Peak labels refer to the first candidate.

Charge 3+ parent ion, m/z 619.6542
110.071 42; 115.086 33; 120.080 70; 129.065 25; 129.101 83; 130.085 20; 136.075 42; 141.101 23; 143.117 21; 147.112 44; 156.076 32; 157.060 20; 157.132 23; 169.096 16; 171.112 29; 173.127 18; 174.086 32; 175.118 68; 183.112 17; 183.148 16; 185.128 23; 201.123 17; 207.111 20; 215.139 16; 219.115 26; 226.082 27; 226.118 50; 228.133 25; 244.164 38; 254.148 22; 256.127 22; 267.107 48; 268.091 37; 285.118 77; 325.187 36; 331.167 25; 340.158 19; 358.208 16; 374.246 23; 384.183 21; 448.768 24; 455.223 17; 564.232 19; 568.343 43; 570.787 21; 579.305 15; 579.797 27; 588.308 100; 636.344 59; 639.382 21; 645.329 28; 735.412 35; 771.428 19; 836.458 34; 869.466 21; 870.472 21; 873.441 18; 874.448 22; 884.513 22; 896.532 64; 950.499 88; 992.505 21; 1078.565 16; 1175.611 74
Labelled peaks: immonium F 120.080; a(1) 129.065; int VA-28 143.117; b(1) 157.060; int AL-28 157.132; int VA 171.112; int TV-28 173.127; y(1) 175.118; int TV-18 183.112; int AL 185.128; int TV 201.123; int PQ 226.118; int QV 228.133; b(2)-18 267.107; b(2)-17 268.091; b(2) 285.118; int LNP 325.187; int NPQ 340.158; y(3) 374.246; b(3) 384.183; b(4) 455.223; y(10)-18^2 579.305; y(10)-17^2 579.797; y(10)^2 588.308; y(5) 636.344; y(11)^2 645.329; y(6) 735.412; y(7) 836.458; y(8) 950.499; y(9) 1078.565; y(10) 1175.611
Best match: [+42.0106]-NQVALNPQNTVFDAKR
Match probability: 90%
Alternatives: none
Formula: C80H129N25O26
Calculated monoisotopic mass: 1855.9541 Da
Precursor mass error: -7.1 ppm
Explained intensity: 56%
Bonds covered: 13 of 15
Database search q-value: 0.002
Source protein: Heat shock 70 kDa protein 1A (HSPA1A, P0DMV8)
Protein's organism: Homo sapiens
Order not shown by the fragments: F12-D13, A14-K15

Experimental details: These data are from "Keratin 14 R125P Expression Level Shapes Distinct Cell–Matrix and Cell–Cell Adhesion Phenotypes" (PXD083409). The sample was obtained from Homo sapiens. Sample conditions: material: integrin adhesion complexes from keratinocytes; time: 72 h culture; extract: DTBP-crosslinked integrin adhesion complex isolation, in-gel trypsin digestion. Protease for the digest: trypsin. Source instrument: Q Exactive HF.